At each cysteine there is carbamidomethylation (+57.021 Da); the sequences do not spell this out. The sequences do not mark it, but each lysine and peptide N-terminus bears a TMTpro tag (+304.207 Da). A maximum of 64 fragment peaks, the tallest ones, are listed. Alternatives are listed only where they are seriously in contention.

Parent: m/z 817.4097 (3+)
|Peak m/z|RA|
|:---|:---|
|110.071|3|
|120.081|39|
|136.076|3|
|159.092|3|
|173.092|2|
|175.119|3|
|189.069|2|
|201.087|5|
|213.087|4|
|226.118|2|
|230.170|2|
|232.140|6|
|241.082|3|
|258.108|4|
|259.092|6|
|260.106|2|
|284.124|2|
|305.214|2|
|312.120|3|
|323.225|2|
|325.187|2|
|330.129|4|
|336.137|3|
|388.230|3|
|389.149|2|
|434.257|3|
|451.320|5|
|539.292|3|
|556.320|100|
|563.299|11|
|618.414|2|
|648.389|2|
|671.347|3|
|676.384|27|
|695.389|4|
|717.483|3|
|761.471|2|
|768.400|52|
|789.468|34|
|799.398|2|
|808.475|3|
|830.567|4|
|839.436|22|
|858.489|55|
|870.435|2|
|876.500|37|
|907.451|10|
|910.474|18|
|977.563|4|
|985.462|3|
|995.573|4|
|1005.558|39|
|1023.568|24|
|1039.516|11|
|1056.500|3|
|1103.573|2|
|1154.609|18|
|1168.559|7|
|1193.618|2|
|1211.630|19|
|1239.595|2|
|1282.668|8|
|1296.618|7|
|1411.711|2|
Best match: EELLSFMGAEEAAPDPAGVGR
Match probability: 0.99
Other contenders: none
Monoisotopic mass: 2449.2120 Da; Bonds covered: 18 of 20; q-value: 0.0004; Residues whose order the peaks leave open: P16-A17, G18-V19
Peak annotations: {"F immonium": 120.081, "AE-CO internal": 173.092, "y1": 175.119, "MG internal": 189.069, "AE internal": 201.087, "PD internal": 213.087, "PAG internal": 226.118, "y2": 232.140, "EE-H2O internal": 241.082, "GAE internal": 258.108, "EE internal": 259.092, "MGA internal": 260.106, "APD internal": 284.124, "whole tag": 305.214, "AEE-H2O internal": 312.120, "PAGV internal": 325.187, "AEE internal": 330.129, "FMG internal": 336.137, "y4": 388.230, "MGAE internal": 389.149, "b1": 434.257, "y6-NH3": 539.292, "y6": 556.320, "b2": 563.299, "a3": 648.389, "y7": 671.347, "b3": 676.384, "a4": 761.471, "y8": 768.400, "b4": 789.468, "y9": 839.436, "b5-H2O": 858.489, "b5": 876.500, "y10": 910.474, "a6": 995.573, "b6-H2O": 1005.558, "b6": 1023.568, "y11": 1039.516, "b7": 1154.609, "y12": 1168.559, "b8-H2O": 1193.618, "b8": 1211.630, "y13": 1239.595, "b9": 1282.668, "y14": 1296.618, "b10": 1411.711}

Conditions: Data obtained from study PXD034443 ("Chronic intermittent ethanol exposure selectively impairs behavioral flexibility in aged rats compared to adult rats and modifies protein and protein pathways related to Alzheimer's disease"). The sample was taken from Rattus norvegicus. The proteins underwent trypsin digestion. The mass spectrometer used for acquisition was Q Exactive HF.